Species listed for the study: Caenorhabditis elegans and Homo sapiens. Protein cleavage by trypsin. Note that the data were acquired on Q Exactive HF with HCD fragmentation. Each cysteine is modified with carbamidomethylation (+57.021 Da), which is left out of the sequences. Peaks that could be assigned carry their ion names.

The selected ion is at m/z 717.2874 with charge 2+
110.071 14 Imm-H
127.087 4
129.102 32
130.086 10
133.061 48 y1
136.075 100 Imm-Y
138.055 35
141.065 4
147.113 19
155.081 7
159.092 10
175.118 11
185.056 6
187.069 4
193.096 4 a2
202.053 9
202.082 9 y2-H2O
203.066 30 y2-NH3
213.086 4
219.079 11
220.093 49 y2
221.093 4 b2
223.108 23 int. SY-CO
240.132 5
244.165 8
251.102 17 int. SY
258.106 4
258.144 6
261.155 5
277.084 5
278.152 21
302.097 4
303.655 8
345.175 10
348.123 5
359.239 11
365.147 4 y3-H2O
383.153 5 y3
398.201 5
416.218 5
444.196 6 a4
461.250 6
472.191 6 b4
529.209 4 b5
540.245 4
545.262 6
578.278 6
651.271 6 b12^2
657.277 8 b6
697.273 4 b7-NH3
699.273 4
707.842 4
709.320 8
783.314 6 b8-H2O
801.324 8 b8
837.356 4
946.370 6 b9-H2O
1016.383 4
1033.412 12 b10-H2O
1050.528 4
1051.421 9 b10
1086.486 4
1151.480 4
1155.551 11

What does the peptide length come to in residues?
Residues: 13.

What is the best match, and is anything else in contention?
GYNHGQGSYSYSN (0.99)

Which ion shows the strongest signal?
The peak at m/z 136.075 belongs to Imm-Y, i.e. the immonium ion of tyrosine.

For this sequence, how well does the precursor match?
Theoretical m/z = 717.2895, thus error = -2.9 ppm.

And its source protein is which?
Interleukin enhancer-binding factor 3 (ILF3, Q12906, Homo sapiens), residues 776 to 788.

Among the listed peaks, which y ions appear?
y1, y2 and y3.